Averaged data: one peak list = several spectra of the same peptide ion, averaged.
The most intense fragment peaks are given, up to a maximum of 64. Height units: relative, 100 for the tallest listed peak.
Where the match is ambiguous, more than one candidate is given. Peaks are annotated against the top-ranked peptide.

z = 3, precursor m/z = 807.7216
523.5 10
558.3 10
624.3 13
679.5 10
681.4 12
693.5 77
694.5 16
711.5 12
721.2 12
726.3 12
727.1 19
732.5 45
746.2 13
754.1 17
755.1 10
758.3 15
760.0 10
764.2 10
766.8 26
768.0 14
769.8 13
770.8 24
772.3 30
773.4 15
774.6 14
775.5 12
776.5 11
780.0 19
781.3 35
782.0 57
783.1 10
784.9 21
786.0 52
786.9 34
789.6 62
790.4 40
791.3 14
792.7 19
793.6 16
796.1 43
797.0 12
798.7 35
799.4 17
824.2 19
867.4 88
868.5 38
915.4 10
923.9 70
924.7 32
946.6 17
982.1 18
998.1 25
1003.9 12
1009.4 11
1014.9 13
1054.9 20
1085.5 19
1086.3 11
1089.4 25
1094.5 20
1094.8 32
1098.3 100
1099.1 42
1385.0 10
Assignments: 681.4 y6, 946.6 y8, 523.5 y9^2, 693.5 y12^2, 766.8 y13^2, 824.2 y14^2, 867.4 y15^2, 923.9 y16^2, 1054.9 y18^2, 1098.3 y19^2, 732.5 y19^3, 624.3 b11^2, 1094.8 b19^2, 558.3 b5-NH3 or b10-H2O^2
Top candidate: LLSNM(ox)ISNFPNEVHQFANDSK 99%
Modified residues: oxidation on M5; Calculated mass: 2420.1431 Da

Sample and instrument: Species of origin: Schizosaccharomyces pombe. Fragmentation used: CID. Fragments were measured at unit resolution, so match them within 0.5 m/z.